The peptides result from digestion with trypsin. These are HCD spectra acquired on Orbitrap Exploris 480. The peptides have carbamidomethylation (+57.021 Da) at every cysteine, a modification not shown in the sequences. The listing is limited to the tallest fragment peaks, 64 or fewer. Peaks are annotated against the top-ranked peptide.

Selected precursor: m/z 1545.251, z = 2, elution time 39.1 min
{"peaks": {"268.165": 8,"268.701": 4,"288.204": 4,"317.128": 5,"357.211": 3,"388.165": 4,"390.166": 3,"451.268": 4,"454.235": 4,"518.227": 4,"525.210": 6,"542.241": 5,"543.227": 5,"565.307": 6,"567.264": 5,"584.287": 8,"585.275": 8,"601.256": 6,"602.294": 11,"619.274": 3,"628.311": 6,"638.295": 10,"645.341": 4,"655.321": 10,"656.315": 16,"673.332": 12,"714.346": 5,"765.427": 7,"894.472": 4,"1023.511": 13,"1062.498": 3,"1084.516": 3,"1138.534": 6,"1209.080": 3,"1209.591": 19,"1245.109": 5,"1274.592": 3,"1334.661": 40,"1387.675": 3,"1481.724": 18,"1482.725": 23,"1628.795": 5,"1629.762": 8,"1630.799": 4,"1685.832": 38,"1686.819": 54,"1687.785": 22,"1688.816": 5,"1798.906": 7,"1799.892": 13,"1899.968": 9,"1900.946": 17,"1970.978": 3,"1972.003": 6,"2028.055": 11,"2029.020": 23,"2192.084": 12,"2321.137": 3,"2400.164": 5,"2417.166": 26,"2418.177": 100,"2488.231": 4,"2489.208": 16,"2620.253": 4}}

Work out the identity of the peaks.
288.204 -> y2+; 451.268 -> y3+; 565.307 -> y4+; 765.427 -> y6+; 894.472 -> y7+; 1023.511 -> y8+; 1138.534 -> y9+; 1334.661 -> y11+; 1481.724 -> y12+; 1628.795 -> y13+; 1685.832 -> y14+; 1798.906 -> y15+; 1899.968 -> y16+; 1970.978 -> y17+; 2417.166 -> y21+; 1209.080 -> y21++; 2488.231 -> y22+; 357.211 -> b4+; 602.294 -> b6+; 673.332 -> b7+; 1062.498 -> b10+; 2400.164 -> y21-NH3+; 268.165 -> b3-H2O+; 454.235 -> b5-NH3+; 584.287 -> b6-H2O+; 585.275 -> b6-NH3+; 655.321 -> b7-H2O+; 656.315 -> b7-NH3+; 1274.592 -> b13-NH3+; 1387.675 -> b14-NH3+; 645.341 -> a7+; 317.128 -> internal ANM; 388.165 -> internal ANMA; 390.166 -> internal PEY; 518.227 -> internal PEYGA; 619.274 -> internal PEYGAT; 1482.725 -> y12+ isotope

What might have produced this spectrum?
#1 ATIANMAPEYGATIGFFPVDEESLNYLR, probability 99%

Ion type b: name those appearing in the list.
b4, b6, b7 and b10.

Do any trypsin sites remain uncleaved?
None.

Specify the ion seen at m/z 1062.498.
m/z 1062.498: b10+, the first 10 residues (ATIANMAPEY), charge 1+.

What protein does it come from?
Aconitate hydratase (acnA, A0A7Y4IGI1), residues 295 to 322 (not unique: other genes encoding it, 1).